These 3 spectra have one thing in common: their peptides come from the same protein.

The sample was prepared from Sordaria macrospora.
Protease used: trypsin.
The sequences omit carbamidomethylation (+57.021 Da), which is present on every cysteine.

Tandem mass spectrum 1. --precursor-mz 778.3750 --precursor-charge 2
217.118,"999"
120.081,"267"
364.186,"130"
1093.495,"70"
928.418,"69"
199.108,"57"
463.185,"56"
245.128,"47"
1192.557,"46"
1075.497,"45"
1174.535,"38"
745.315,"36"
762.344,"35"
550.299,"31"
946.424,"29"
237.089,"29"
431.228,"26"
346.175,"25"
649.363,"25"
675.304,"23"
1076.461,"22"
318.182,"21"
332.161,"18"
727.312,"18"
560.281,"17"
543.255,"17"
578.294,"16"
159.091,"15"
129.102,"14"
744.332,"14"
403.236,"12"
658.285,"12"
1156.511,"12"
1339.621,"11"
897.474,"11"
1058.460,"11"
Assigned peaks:
mz,ion
217.118,y2 +PT
364.186,y3 +F
318.182,b3 +LGF
560.281,b6 +AGN
675.304,b7 +D
762.344,b8 +S
946.424,b10 +PS
1093.495,b11 +F
1192.557,b12 +V
1339.621,b13 +F
199.108,y2-H2O
346.175,y3-H2O
543.255,b6-NH3
658.285,b7-NH3
744.332,b8-H2O
745.315,b8-NH3
928.418,b10-H2O
1075.497,b11-H2O
1076.461,b11-NH3
1174.535,b12-H2O
245.128,internal FP
332.161,internal PSF
431.228,internal PSFV
578.294,internal PSFVF
120.081,imm F
Leading candidate: LGFAGNDSPSFVFPT, probability 99%

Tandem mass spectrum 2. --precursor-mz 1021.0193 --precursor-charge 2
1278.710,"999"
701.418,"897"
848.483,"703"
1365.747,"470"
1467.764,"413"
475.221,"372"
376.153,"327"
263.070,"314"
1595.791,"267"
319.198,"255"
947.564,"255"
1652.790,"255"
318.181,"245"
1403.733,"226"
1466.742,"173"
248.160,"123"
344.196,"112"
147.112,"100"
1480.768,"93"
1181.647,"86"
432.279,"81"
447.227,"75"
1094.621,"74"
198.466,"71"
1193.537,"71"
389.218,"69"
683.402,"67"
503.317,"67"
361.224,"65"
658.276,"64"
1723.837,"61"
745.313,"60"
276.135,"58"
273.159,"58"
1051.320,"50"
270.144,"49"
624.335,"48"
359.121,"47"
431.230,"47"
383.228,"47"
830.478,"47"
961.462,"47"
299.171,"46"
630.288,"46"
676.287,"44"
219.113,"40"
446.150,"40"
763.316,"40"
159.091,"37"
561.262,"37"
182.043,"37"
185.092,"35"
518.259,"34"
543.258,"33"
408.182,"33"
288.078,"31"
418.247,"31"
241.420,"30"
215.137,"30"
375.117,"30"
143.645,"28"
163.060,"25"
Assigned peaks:
mz,ion
147.112,y1 +K
248.160,y2 +T
319.198,y3 +A
432.279,y4 +I
503.317,y5 +A
701.418,y7 +PT
848.483,y8 +F
947.564,y9 +V
1094.621,y10 +F
1181.647,y11 +S
1278.710,y12 +P
1365.747,y13 +S
1480.768,y14 +D
1595.791,y15 +N[Deamidated]
1652.790,y16 +G
1723.837,y17 +A
318.181,b3 +LGF
389.218,b4 +A
561.262,b6 +GN[Deamidated]
676.287,b7 +D
763.316,b8 +S
1193.537,b12
683.402,y7-H2O
830.478,y8-H2O
543.258,b6-H2O
658.276,b7-H2O
745.313,b8-H2O
361.224,a4
185.092,internal SP
219.113,internal FA
270.144,internal PTA
276.135,internal GFA
344.196,internal VFP
359.121,internal AGN[Deamidated]D
383.228,internal PTAI
431.230,internal PSFV
Leading candidate: LGFAGN[Deamidated]DSPSFVFPTAIATK, probability 98%

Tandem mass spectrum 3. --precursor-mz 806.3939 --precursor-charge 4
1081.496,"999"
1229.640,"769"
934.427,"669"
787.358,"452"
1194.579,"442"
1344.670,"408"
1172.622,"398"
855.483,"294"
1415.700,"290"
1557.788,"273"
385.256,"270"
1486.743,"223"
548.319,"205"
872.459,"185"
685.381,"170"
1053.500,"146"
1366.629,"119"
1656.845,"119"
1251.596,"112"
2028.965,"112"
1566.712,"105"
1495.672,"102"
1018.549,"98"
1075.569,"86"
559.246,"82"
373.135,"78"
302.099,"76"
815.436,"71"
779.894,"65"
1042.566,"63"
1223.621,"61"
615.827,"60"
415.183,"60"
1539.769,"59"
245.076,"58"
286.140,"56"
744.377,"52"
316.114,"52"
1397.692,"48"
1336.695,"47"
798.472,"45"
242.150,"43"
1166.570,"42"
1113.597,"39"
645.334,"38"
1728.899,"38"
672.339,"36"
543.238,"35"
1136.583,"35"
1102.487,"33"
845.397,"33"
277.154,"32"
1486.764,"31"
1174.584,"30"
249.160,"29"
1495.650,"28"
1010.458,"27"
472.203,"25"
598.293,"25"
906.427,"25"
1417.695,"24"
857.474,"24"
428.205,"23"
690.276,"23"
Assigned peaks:
mz,ion
385.256,y3 +PIR
548.319,y4 +Y
685.381,y5 +H
855.483,y7 +GL
1018.549,y8 +Y
1075.569,y9 +G
1172.622,y10 +P
1229.640,y11 +G
1344.670,y12 +N[Deamidated]
1415.700,y13 +A
1486.743,y14 +A
1557.788,y15 +A
1656.845,y16 +V
2028.965,y20
559.246,b5
787.358,b7 +LD
934.427,b8 +F
1081.496,b9 +F
1194.579,b10 +I
1251.596,b11 +G
1366.629,b12 +D
1495.672,b13 +E
1566.712,b14 +A
906.427,a8
1053.500,a9
242.150,internal AVA
245.076,internal ED
286.140,internal IGD
302.099,internal GDE
316.114,internal DEA
373.135,internal GDEA
415.183,internal IGDE
Leading candidate: RGTEDLDFFIGDEAVAAAN[Deamidated]GPGYGLHYPIR, probability 99%

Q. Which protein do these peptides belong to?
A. Actin-related protein 3 (SMACR_02441, A0A8S8ZND9).

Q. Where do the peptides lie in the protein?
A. LGFAGNDSPSFVFPT (19-33), LGFAGNDSPSFVFPTAIATK (19-38), RGTEDLDFFIGDEAVAAANGPGYGLHYPIR (75-104).

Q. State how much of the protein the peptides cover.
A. 50 out of 439 residues (11%).